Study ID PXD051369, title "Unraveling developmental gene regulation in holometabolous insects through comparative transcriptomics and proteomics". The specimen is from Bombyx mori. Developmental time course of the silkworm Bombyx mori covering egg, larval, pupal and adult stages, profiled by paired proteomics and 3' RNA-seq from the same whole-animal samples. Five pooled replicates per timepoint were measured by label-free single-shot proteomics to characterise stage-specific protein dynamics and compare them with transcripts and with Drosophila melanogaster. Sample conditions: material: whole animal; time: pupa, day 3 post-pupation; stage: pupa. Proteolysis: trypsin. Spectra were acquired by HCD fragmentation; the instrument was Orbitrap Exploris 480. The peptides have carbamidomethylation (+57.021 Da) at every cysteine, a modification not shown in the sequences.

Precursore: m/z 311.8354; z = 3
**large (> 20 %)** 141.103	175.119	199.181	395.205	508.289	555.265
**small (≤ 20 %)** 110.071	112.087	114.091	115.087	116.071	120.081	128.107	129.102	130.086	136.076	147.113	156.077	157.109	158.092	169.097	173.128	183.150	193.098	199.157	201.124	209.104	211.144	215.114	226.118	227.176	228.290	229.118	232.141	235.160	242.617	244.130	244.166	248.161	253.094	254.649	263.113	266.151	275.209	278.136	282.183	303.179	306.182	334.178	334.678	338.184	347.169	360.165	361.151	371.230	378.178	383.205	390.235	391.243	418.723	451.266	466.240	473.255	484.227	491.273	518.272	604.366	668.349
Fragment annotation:
| m/z | ion |
|---|---|
| 175.119 | y1 |
| 347.169 | y3 |
| 668.349 | y6 |
| 334.678 | y6(2+) |
| 383.205 | y7(2+) |
| 169.097 | b2 |
| 266.151 | b3 |
| 157.109 | y1-18 |
| 158.092 | y1-17 |
| 141.103 | a2 |
| 110.071 | immonium H |
| 112.087 | immonium R-17 |
Candidate peptides: {"APPAHLGDR": 0.80, "APPALHGDR": 0.10}